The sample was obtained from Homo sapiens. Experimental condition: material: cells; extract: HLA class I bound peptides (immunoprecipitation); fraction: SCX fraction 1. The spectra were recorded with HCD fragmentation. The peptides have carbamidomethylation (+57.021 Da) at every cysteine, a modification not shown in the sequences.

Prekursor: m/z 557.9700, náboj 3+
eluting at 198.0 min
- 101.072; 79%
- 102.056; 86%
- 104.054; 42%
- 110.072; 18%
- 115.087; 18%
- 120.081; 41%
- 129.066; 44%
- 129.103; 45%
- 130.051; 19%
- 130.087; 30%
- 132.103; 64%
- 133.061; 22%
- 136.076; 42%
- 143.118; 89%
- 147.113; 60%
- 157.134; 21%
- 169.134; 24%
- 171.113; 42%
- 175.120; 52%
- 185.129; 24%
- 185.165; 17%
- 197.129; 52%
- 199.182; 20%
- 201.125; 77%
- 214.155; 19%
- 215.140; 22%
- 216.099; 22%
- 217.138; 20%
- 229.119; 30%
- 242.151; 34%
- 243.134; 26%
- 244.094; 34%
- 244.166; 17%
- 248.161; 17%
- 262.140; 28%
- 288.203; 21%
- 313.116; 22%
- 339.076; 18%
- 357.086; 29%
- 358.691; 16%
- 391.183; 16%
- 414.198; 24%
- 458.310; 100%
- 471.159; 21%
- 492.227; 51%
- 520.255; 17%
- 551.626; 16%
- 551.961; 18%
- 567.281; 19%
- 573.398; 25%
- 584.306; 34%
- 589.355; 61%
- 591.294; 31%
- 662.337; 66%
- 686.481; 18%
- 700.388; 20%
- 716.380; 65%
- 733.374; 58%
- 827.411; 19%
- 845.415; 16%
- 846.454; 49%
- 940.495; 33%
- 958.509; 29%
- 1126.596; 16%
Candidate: VADNLAIQLAAVTEDK selected as M+1
Estimated probability: 90%
Formula: C72H123N19O26
Calculated monoisotopic mass: 1669.8887 Da
Share of listed intensity explained: 39%
Bond coverage: 10 of 15
Protein's organism: Homo sapiens
Stretches of unproven order: V1-A2, D3-A6, I7-Q8
Assigned peaks: 101.072 is imm. Q | 102.056 is imm. E | 129.103 is y1-H2O+ | 130.087 is y1-NH3+ | 143.118 is a2+ | 147.113 is y1+ | 171.113 is b2+ | 242.151 is internal-AAV | 262.140 is y2+ | 391.183 is y3+ | 414.198 is internal-ADNL | 492.227 is y4+ | 551.626 is p-H2O+++ | 551.961 is p-NH3+++ | 567.281 is b6-NH3+ | 584.306 is b6+ | 591.294 is y5+ | 662.337 is y6+ | 733.374 is y7+ | 846.454 is y8+